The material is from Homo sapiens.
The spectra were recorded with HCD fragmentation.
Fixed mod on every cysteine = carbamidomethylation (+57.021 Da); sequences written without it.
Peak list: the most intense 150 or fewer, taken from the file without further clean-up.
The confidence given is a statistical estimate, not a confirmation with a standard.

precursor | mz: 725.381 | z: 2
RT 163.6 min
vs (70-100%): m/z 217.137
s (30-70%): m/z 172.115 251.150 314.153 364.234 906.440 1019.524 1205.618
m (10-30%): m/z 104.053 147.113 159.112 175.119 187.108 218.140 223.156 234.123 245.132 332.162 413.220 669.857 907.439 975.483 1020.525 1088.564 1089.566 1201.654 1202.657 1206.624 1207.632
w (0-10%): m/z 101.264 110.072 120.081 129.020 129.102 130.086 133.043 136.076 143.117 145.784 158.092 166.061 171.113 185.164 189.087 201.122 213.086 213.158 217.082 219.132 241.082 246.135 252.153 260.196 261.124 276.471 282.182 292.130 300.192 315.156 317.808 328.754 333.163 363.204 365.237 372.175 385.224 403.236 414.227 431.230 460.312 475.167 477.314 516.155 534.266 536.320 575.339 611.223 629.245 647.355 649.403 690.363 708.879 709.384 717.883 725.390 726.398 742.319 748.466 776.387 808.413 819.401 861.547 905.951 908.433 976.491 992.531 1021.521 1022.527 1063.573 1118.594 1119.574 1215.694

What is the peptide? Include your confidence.
MISVISEDDSIIK
Confidence: 0.99

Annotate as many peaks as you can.
  147.113 y1+
  260.196 y2+
  460.312 y4+
  575.339 y5+
  690.363 y6+
  819.401 y7+
  906.440 y8+
  1019.524 y9+
  1118.594 y10+
  1205.618 y11+
  245.132 b2+
  332.162 b3+
  431.230 b4+
  129.102 y1-H2O+
  130.086 y1-NH3+
  314.153 b3-H2O+
  413.220 b4-H2O+
  217.137 a2+
  403.236 a4+
  159.112 int. SV-CO
  185.164 int. VI-CO
  187.108 int. SV
  189.087 int. SE-CO
  201.122 int. IS
  213.158 int. VI
  217.082 int. SE
  282.182 int. ISV-H2O
  300.192 int. ISV
  104.053 imm(M)
  218.140 a2+ iso1
  246.135 b2+ iso1
  315.156 b3-H2O+ iso1
  333.163 b3+ iso1
  414.227 b4-H2O+ iso1
  907.439 y8+ iso1
  1020.525 y9+ iso1
  1021.521 y9+ iso2
  1022.527 y9+ iso3
  1206.624 y11+ iso1
  1207.632 y11+ iso2

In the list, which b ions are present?
b2, b3 and b4.

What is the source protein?
Structural maintenance of chromosomes flexible hinge domain-containing protein 1 (SMCHD1, A6NHR9), residues 1391 to 1403.

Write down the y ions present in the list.
y1, y2, y4, y5, y6, y7, y8, y9, y10 and y11.

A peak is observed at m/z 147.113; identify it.
m/z 147.113 represents y1+, namely the last residue (K), charge 1+.